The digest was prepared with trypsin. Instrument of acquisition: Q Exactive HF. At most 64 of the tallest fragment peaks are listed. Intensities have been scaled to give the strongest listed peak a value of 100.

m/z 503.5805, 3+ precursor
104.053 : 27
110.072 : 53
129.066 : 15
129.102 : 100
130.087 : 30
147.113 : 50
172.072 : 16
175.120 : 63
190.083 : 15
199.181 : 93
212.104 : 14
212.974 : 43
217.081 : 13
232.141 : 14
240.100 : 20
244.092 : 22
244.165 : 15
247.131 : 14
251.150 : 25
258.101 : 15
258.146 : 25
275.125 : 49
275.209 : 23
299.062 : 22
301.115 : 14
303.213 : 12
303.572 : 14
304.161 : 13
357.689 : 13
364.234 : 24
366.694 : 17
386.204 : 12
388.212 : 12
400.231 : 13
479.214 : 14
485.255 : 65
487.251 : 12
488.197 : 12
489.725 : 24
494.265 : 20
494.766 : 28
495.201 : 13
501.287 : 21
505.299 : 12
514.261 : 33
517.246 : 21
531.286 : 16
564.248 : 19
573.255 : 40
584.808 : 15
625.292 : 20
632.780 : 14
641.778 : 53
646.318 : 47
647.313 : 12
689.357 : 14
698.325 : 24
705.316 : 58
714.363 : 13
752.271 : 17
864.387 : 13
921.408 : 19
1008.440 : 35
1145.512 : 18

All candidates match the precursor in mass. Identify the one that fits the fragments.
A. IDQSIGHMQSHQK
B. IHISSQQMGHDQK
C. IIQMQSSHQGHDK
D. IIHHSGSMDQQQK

IIHHSGSMDQQQK, candidate D. In terms of matched b and y ions, the counts are 2 for A, 6 for B, 3 for C and 15 for D.

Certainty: 0.99
Marked peaks:
y1+	147.113
y4+	531.286
y5+	646.318
y7+	864.387
y8+	921.408
y9+	1008.440
y10+	1145.512
y10++	573.255
y11++	641.778
y12++	698.325
b3+	364.234
b4+	501.287
b4++	251.150
b7++	366.694
b9++	489.725
y1-H2O+	129.102
y1-NH3+	130.087
y2-NH3+	258.146
y3-NH3+	386.204
y4-NH3+	514.261
y10-H2O++	564.248
y11-H2O++	632.780
b7-H2O+	714.363
b7-H2O++	357.689
a2+	199.181
internal DQ	244.092
internal HH-CO	247.131
internal HH	275.125
internal IHH	388.212
imm M	104.053
imm H	110.072